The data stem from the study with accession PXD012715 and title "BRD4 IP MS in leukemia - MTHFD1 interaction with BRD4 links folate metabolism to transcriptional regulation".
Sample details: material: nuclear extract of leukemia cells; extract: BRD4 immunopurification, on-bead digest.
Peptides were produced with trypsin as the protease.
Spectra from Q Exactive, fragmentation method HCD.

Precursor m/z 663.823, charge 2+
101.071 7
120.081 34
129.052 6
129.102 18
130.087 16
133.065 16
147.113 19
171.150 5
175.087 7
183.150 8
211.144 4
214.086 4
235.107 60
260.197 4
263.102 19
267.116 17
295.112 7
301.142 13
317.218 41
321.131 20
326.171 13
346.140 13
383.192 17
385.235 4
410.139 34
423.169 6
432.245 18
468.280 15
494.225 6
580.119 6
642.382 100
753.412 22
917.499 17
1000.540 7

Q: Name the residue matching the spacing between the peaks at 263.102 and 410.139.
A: With a residue mass of 147.035, methionine (M) with oxidation matches the gap of 147.037.

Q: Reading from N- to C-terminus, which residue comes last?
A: Lysine (K).

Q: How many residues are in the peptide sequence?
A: A total of 11 residues.

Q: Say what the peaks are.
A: 147.113 (y1 +K) | 260.197 (y2 +L) | 317.218 (y3 +G) | 432.245 (y4 +D) | 642.382 (y6 +PL) | 263.102 (b2 +DF) | 410.139 (b3 +M(ox)) | 129.102 (y1-H2O) | 130.087 (y1-NH3) | 753.412 (y7-NH3) | 1000.540 (y9-CH4SO) | 346.140 (b3-CH4SO) | 235.107 (a2) | 183.150 (int. PL-CO) | 211.144 (int. PL) | 267.116 (int. FM(ox)-CO) | 295.112 (int. FM(ox)) | 326.171 (int. PLD) | 383.192 (int. PLDG) | 423.169 (int. M(ox)FQ) | 101.071 (imm. Q) | 120.081 (imm. F)

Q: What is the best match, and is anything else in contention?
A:
1. DFM(ox)FQPLDGLK (0.99)

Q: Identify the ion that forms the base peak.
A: m/z 642.382 is identified as y6, representing the last 6 residues (PLDGLK), charge 1+.